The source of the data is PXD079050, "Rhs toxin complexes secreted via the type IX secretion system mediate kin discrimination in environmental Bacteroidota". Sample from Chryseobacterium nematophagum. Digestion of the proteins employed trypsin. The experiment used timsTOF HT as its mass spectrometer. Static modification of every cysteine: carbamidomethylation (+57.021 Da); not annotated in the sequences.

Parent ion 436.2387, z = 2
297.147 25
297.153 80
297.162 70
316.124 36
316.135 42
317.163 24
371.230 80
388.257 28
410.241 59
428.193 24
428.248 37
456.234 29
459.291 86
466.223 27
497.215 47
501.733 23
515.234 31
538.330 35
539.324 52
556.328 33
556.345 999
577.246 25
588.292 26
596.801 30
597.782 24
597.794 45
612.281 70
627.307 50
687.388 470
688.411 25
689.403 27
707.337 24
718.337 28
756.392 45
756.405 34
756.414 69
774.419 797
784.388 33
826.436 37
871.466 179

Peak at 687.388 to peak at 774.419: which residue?
Peak-to-peak difference 87.031; matches serine (S), residue mass 87.032.

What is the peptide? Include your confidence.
{"PSMPAQLK": "99%"}

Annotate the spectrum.
ion	m/z
b3+	316.135
y3-NH3+	371.230
y3+	388.257
internal-PAQL	410.241
y4+	459.291
y5-NH3+	539.324
y5+	556.345
b6+	612.281
y6+	687.388
y7-H2O+	756.405
y7+	774.419

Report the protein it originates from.
Peptidase M12A domain-containing protein (D1632_10425, A0A3M7LB54), residues 117 to 124.

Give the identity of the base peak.
The peak at m/z 556.345 is y5+: the last 5 residues (PAQLK), charge 1+.